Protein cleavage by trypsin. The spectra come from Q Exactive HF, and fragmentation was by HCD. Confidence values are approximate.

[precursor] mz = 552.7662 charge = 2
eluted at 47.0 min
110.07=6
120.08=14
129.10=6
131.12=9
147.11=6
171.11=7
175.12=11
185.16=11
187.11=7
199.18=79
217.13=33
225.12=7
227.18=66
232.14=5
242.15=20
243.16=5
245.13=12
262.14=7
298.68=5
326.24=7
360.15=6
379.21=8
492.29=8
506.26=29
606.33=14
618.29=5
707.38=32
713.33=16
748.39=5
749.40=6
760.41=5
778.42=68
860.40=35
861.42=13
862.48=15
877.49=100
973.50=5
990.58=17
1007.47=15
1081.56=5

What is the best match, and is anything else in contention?
1. PFFGYNFGR | 99%

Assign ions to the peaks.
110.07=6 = ?
120.08=14 = F immonium
129.10=6 = ?
131.12=9 = ?
147.11=6 = ?
171.11=7 = ?
175.12=11 = y1
185.16=11 = ?
187.11=7 = ?
199.18=79 = ?
217.13=33 = a2
225.12=7 = ?
227.18=66 = ?
232.14=5 = y2
242.15=20 = ?
243.16=5 = ?
245.13=12 = b2
262.14=7 = ?
298.68=5 = ?
326.24=7 = ?
360.15=6 = ?
379.21=8 = y3
492.29=8 = ?
506.26=29 = ?
606.33=14 = ?
618.29=5 = ?
707.38=32 = ?
713.33=16 = y6
748.39=5 = ?
749.40=6 = ?
760.41=5 = ?
778.42=68 = ?
860.40=35 = y7
861.42=13 = ?
862.48=15 = ?
877.49=100 = ?
973.50=5 = ?
990.58=17 = ?
1007.47=15 = y8
1081.56=5 = ?